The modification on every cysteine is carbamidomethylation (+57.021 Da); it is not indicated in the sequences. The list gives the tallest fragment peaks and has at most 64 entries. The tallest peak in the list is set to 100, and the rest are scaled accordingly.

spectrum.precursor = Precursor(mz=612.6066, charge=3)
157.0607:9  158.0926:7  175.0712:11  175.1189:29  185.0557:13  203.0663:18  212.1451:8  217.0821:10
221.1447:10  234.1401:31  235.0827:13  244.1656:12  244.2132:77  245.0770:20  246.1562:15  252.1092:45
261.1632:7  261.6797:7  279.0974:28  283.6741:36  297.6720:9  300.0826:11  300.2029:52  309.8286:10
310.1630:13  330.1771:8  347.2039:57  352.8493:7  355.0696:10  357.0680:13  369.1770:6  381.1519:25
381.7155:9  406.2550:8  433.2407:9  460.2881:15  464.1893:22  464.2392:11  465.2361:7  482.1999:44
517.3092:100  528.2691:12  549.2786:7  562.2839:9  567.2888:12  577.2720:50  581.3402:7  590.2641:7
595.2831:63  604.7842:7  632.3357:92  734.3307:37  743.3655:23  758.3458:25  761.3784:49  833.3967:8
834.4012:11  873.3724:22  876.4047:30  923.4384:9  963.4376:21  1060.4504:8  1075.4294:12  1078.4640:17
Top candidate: NHETLYDSDEDGLTAR
Confidence: confident
Molecular formula: C75H114N22O32
Calculated monoisotopic mass: 1834.7969 Da
Precursor mass error: +0.6 ppm
Intensity explained: 65%
Bonds covered: 14 of 15
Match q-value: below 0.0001
Protein's organism: Entamoeba histolytica
Residues the ladder does not order: N1-H2
Assignments: 517.3092 [y5]; 632.3357 [y6]; 595.2831 [b5]; 347.2039 [y3]; 577.2720 [b5-H2O]; 761.3784 [y7]; 252.1092 [b2]; 482.1999 [b4]; 876.4047 [y8]; 175.1189 [y1]; 279.0974 [int. YD]; 758.3458 [b6]; 381.1519 [b3]; 743.3655 [y7-H2O]; 873.3724 [b7]; 464.1893 [b4-H2O]; 963.4376 [y9]; 245.0770 [int. DE]; 203.0663 [int. DS]; 1078.4640 [y10]; 246.1562 [y2]; 460.2881 [y4]; 185.0557 [int. DS-H2O]; 235.0827 [b2-NH3]; 567.2888 [a5]; 1075.4294 [b9]; 175.0712 [int. DS-CO]; 217.0821 [int. DE-CO]; 330.1771 [y3-NH3]; 1060.4504 [y10-H2O]; 158.0926 [y1-NH3]

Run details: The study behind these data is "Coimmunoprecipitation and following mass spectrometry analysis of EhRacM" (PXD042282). Sample: Entamoeba histolytica HM-1:IMSS. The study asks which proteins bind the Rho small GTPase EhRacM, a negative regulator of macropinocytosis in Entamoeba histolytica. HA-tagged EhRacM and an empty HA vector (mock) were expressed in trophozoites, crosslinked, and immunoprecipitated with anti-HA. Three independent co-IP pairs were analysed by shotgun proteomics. DSP crosslinking, anti-HA agarose immunoprecipitation, HA-peptide elution; SP3 cleanup, reduction/alkylation, on-bead trypsin digestion; nanoLC C18 reverse-phase, Orbitrap Fusion Lumos DDA with HCD; Mascot/Scaffold search. Sample conditions: strain: HM-1:IMSS; material: trophozoites; genotype: empty vector (pEhEx-HA mock); treatment: DSP crosslinking; medium: BIS medium; extract: anti-HA co-immunoprecipitation eluate. Digestion: trypsin. The mass spectrometer used for acquisition was Orbitrap Fusion Lumos.